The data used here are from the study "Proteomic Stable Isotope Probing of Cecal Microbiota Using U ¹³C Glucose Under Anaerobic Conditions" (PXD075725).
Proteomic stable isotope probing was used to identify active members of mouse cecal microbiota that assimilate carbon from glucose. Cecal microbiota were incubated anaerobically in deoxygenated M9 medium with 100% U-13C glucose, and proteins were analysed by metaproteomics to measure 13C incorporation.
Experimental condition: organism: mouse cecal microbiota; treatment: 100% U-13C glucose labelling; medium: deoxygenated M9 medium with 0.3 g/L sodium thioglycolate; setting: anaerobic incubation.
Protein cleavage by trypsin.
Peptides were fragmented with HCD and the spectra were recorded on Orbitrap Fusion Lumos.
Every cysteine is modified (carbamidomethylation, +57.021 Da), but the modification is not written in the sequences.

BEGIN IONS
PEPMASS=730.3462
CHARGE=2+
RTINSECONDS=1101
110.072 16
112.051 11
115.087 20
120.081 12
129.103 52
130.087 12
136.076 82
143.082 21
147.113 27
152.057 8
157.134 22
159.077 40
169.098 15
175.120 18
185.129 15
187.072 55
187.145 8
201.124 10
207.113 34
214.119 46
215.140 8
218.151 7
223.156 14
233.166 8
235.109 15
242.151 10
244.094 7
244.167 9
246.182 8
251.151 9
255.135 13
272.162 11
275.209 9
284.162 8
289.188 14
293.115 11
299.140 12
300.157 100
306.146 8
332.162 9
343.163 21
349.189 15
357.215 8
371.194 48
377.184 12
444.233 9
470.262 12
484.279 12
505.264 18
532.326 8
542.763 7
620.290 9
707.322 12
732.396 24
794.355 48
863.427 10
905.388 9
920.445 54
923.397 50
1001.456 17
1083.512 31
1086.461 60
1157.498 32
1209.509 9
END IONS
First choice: AAAYYGSEDAWKK
ID confidence: very strong
Modifications: none
Elemental formula: C67H94N16O21
Monoisotopic mass: 1458.6779 Da
Bond coverage: 8 of 12
Observed mass: 1458.678 Da
Interpreted peaks:
ion	m/z
y1 +K	147.113
y2 +K	275.209
y4 +AW	532.326
y7 +SED	863.427
y8 +G	920.445
y9 +Y	1083.512
b2 +AA	143.082
b3 +A	214.119
b4 +Y	377.184
y1-H2O	129.103
y1-NH3	130.087
a2	115.087
a4	349.189
internal AAY	306.146
immonium Y	136.076